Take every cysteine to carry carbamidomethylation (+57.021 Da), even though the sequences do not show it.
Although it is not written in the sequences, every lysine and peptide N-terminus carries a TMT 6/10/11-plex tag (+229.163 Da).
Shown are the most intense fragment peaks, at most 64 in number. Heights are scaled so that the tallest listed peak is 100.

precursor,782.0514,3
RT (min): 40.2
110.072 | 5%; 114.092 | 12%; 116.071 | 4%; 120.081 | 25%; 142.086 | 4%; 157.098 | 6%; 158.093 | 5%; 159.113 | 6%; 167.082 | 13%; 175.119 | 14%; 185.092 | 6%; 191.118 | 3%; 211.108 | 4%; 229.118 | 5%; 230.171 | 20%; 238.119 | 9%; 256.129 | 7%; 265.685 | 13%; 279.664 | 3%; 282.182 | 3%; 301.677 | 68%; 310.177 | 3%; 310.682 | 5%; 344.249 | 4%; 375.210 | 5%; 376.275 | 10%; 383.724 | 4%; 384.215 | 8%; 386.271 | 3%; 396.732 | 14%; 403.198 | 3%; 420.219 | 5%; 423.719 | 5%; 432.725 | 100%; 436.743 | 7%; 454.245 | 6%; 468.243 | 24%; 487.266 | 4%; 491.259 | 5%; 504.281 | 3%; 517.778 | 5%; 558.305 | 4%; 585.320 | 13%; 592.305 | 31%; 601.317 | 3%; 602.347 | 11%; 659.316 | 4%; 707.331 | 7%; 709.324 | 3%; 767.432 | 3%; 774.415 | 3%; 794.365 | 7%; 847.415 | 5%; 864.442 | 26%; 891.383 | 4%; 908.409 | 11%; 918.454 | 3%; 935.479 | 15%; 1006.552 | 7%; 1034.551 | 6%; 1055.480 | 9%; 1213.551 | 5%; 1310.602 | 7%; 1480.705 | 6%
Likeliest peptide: RTDFN[Deamidated]AVPSAFNSDTASASR
Certainty: 99%
Chemical formula: C96[13C]4H155N28[15N]O36 | Theoretical neutral mass: 2343.1294 Da | Mass error: +1.3 ppm | Taxon: Mus musculus | Neutral mass: 2343.132 Da | Order not shown by the fragments: T2-D3, S9-A10, S17-S19
Annotated peaks: imm. F at 120.081, int(PS-CO) at 157.098, y1-NH3 at 158.093, int(PS-H2O) at 167.082, y1 at 175.119, int(PS) at 185.092, cleaved tag at 230.171, int(PSA-H2O) at 238.119, int(PSA) at 256.129, b3^2 at 301.677, b4^2 at 375.210, b1 at 386.271, y4-NH3 at 403.198, y4 at 420.219, b5-H2O^2 at 423.719, b5^2 at 432.725, b6^2 at 468.243, y5 at 491.259, b7^2 at 517.778, b3-NH3 at 585.320, y6 at 592.305, b3 at 602.347, y7 at 707.331, y8 at 794.365, b5-NH3 at 847.415, b5 at 864.442, y9-NH3 at 891.383, y9 at 908.409, b6-NH3 at 918.454, b6 at 935.479, a7 at 1006.552, b7 at 1034.551, y10 at 1055.480, y12 at 1213.551, y13 at 1310.602, y15 at 1480.705

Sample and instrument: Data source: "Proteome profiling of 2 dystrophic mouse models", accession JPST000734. The biological source of the sample is Mus musculus. Recorded for this sample: strain: C57BL/6 background; material: tibialis anterior muscle; health: mixed: healthy and Duchenne muscular dystrophy models; time: 16 weeks of age; multiplexed genotypes: wild type, mdx, mdx52 (3 mice each); fraction: IEF fraction 25. Proteins were proteolysed with trypsin. How were the spectra acquired? On Q Exactive, using HCD.